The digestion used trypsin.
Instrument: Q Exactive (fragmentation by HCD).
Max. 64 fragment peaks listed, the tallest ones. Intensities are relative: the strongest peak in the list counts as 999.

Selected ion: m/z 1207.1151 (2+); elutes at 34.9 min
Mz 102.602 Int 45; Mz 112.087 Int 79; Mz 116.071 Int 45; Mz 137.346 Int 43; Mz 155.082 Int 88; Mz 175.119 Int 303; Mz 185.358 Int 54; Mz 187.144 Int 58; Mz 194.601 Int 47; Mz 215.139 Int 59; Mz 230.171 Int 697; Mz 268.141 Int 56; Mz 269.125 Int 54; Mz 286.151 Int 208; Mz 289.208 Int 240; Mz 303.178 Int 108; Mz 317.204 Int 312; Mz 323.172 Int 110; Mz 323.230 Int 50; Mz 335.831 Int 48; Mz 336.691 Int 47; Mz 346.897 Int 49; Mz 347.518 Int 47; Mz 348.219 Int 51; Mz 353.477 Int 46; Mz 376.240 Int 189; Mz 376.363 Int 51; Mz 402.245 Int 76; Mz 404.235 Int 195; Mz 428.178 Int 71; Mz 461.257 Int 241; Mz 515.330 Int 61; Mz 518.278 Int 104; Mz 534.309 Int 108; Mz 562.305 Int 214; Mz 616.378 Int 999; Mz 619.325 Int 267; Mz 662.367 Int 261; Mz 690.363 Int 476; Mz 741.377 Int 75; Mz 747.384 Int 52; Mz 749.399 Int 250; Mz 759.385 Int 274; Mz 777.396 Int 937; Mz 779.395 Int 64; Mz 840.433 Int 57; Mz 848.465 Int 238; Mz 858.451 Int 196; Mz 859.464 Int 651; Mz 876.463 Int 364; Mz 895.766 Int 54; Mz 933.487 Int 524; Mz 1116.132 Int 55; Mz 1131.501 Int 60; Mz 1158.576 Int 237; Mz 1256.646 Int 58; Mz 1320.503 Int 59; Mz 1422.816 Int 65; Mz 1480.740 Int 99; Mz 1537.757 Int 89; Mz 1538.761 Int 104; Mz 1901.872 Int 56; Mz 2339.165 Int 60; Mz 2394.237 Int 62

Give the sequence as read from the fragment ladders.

Precursor neutral mass is 2412.216 Da (m/z 1207.1151, charge state 2+).

The y-ion series, read from the C-terminus, with a start of 19.018 (water plus a proton):
y1 175.119: +156.101 = R
y2 303.178: +128.059 = Q
y3 402.245: +99.067 = V
y4 515.330: +113.085 = L/I
y5 616.378: +101.048 = T
y7 859.464: +243.086 = perhaps D + Q, or E + N, or G + W (order unknown)
y? 1158.576: +299.112 = a gap that this step does not resolve
y? 1480.740: +322.164 = a gap that this step does not resolve
y? 1537.757: +57.017 = G
Final y -> MH+: 875.47 = a gap that this step does not resolve

b series | from N-terminus | start H+ (1.007):
b1 317.204: +316.197 = S with the terminal +229.16
b2 404.235: +87.031 = S
b3 461.257: +57.022 = G
b4 562.305: +101.048 = T
b5 619.325: +57.020 = G
b6 690.363: +71.038 = A
b7 777.396: +87.033 = S
b8 876.463: +99.067 = V
b9 933.487: +57.024 = G

These steps get as far as (tmt)-SSGTGASVG[322.164 Da][299.112 Da][243.086 Da]TLVQR, leaving the gaps open. Each L may be isoleucine.

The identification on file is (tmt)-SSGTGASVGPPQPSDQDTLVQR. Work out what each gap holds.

322.164 Da is PPQ, whose residues add up to 322.164.
299.112 Da is PSD, whose residues add up to 299.112.
243.086 Da is QD, whose residues add up to 243.086.
Whole peptide: calculated 2412.208 Da, measured 2412.216.

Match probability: 99%
Peak assignments: immonium R-NH3 112.087, internal GP 155.082, y1+ 175.119, internal TL-CO 187.144, internal TL 215.139, intact tag 230.171, y2-NH3+ 286.151, a1+ 289.208, y2+ 303.178, b1+ 317.204, internal PPQ 323.172, a2+ 376.240, y3+ 402.245, b2+ 404.235, internal QPSD 428.178, b3+ 461.257, y4+ 515.330, a4+ 534.309, b4+ 562.305, y5+ 616.378, b5+ 619.325, a6+ 662.367, b6+ 690.363, a7+ 749.399, b7-H2O+ 759.385, b7+ 777.396, a8+ 848.465, b8-H2O+ 858.451, y7+ 859.464, b8+ 876.463, b9+ 933.487, y10+ 1158.576, y13+ 1480.740, y14+ 1537.757, y14+ 13C 1538.761